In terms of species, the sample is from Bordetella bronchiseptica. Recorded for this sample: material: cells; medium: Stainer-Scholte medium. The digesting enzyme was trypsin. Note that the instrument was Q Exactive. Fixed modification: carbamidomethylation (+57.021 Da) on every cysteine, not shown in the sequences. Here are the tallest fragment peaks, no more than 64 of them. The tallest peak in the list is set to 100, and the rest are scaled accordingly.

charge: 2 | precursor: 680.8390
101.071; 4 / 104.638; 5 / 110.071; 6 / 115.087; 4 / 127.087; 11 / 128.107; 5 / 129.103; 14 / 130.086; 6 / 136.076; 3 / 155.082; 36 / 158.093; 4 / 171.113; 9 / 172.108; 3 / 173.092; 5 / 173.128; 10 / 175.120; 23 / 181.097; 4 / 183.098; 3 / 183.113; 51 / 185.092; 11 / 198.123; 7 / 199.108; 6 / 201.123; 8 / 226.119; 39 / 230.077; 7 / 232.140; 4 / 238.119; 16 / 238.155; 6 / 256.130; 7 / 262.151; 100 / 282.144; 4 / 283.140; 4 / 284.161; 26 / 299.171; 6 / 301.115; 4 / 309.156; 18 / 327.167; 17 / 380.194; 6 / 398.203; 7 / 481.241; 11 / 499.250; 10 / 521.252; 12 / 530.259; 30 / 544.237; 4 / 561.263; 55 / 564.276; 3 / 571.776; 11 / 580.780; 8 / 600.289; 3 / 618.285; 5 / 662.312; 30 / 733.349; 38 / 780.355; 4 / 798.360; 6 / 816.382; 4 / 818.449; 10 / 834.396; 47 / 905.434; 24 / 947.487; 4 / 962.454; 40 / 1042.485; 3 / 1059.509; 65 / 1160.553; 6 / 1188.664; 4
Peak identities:
175.120	y1
262.151	y2
561.263	y5
662.312	y6
733.349	y7
834.396	y8
905.434	y9
962.454	y10
1059.509	y11
530.259	y11²⁺
1160.553	y12
580.780	y12²⁺
201.123	b2
158.093	y1-NH3
544.237	y5-NH3
816.382	y8-H2O
1042.485	y11-NH3
521.252	y11-H2O²⁺
571.776	y12-H2O²⁺
183.113	b2-H2O
284.161	b3-H2O
173.128	a2
127.087	int. PG-CO
155.082	int. PG
171.113	int. TP-CO
173.092	int. AT
181.097	int. TP-H2O
185.092	int. PS
199.108	int. TP
226.119	int. PGA
238.119	int. TPG-H2O
256.130	int. TPG
327.167	int. TPGA
398.203	int. PGATA
499.250	int. PGATAT
Best candidate: VTTPGATATPSDSR [0.99]
Monoisotopic mass: 1359.6630 Da; Bonds covered: 10 of 13; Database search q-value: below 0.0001; From protein: N-acetyltransferase YedL (L490_4867, A0ABR4RGG4); Species: Bordetella bronchiseptica